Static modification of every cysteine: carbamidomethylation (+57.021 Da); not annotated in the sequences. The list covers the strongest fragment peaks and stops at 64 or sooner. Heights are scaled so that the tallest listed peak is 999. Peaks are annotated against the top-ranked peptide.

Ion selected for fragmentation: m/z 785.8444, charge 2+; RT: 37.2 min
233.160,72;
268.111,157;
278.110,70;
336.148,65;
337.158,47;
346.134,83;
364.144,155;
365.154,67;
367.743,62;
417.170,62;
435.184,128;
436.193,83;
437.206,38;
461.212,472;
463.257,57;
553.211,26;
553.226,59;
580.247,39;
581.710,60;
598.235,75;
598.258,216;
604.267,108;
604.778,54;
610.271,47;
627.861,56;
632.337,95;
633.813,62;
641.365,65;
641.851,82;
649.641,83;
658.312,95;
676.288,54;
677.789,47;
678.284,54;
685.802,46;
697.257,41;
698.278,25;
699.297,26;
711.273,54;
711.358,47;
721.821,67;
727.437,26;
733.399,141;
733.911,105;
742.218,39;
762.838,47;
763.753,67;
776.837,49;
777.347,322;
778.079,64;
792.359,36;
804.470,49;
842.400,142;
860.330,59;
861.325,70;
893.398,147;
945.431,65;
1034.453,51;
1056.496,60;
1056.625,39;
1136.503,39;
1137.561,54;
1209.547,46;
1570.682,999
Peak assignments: 346.134 (b3-H2O) | 364.144 (b3) | 417.170 (b4-H2O) | 435.184 (b4) | 461.212 (y4) | 580.247 (b5-H2O) | 598.258 (b5) | 604.267 (b10^2) | 685.802 (y11^2) | 711.273 (b6-H2O) | 711.358 (y6) | 776.837 (p-H2O^2) | 842.400 (y7) | 860.330 (b7) | 1136.503 (y9) | 1570.682 (p)
Interpretation: EAYAYMMLHPGCK
Match confidence: 99%
Modifications: only the fixed ones | Formula: C69H103N17O19S3 | Intensity explained: 45% | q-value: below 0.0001 | Observed mass: 1569.674 Da | Order not shown by the fragments: E1-A2, L8-H9, G11-K13

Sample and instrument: Digestion: trypsin.